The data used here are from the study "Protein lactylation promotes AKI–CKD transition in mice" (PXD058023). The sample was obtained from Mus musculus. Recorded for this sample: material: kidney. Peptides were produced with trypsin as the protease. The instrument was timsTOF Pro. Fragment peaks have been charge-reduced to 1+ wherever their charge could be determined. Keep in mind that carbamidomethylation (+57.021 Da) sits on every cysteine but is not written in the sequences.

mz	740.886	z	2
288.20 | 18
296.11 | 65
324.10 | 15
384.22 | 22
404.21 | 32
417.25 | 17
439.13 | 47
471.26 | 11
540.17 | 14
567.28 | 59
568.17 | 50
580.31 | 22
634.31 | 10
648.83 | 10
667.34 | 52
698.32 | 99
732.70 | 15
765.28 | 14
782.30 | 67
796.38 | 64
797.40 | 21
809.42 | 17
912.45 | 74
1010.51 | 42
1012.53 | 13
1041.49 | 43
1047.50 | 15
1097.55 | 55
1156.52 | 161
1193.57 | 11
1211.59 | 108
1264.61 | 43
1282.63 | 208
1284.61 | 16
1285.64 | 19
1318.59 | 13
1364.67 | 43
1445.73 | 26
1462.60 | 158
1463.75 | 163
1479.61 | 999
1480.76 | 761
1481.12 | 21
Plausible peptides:
  VVANSK(hib)ESYELR, 0.90
Modified residues: hydroxyisobutyrylation on K6
Molecular formula: C64H105N17O23
Bonds covered: 9 of 11
Taxon: Mus musculus
Assigned peaks:
mz,ion
384.22,b4
417.25,y3
471.26,b5
580.31,y4
667.34,y5
796.38,y6
797.40,b7-NH3
1010.51,y7
1047.50,b9-NH3
1097.55,y8
1193.57,b10
1211.59,y9
1264.61,y10-H2O
1282.63,y10
1364.67,y11-NH3
1480.76,precursor